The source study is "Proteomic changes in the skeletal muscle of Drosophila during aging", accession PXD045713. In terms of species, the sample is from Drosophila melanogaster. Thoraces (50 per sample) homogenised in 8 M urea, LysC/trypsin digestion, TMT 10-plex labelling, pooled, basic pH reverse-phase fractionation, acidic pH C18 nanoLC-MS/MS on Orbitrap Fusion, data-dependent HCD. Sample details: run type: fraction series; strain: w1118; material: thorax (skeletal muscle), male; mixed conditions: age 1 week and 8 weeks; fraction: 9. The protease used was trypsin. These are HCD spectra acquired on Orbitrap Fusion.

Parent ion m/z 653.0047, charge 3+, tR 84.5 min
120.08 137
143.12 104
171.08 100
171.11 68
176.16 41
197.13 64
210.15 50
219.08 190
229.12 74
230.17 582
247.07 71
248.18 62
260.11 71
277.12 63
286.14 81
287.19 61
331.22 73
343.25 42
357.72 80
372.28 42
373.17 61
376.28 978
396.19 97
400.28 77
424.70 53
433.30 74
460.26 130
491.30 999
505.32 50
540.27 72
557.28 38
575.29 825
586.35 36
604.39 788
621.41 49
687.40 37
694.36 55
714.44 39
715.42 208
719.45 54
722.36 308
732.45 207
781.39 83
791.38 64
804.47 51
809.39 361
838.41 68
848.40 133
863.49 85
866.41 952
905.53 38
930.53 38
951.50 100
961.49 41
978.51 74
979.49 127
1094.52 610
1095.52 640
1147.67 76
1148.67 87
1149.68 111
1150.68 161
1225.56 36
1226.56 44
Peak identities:
376.28  y(1) +K(tmt)
491.30  y(2) +D
604.39  y(3) +L
732.45  y(4) +Q
863.49  y(5) +M
978.51  y(6) +D
331.22  b(1) +(tmt)-T
460.26  b(2) +E
575.29  b(3) +D
722.36  b(4) +F
809.39  b(5) +S
866.41  b(6) +G
979.49  b(7) +I
1094.52  b(8) +D
1225.56  b(9) +M
714.44  y(4)-H2O
715.42  y(4)-NH3
357.72  y(4)-H2O++
557.28  b(3)-H2O
791.38  b(5)-H2O
848.40  b(6)-H2O
961.49  b(7)-H2O
694.36  a(4)
781.39  a(5)
838.41  a(6)
951.50  a(7)
143.12  GI-CO internal
171.11  GI internal
219.08  DM-CO internal
229.12  ID internal
247.07  DM internal
260.11  MQ internal
286.14  GID internal
373.17  SGID internal
120.08  F immonium
230.17  intact tag
1095.52  b(8) iso1
1226.56  b(9) iso1
Peptide call: (tmt)-TEDFSGIDMQLDK(tmt)
Assignment confidence: 0.99
Formula: C79[13C]8H139N17[15N]2O29S
Share of listed intensity explained: 85%
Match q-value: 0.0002
Protein match: NADPH:adrenodoxin oxidoreductase, mitochondrial (dare, Q9V3T9)
Protein positions: 248-260
Observed mass: 1955.992 Da
Stretches of unproven order: none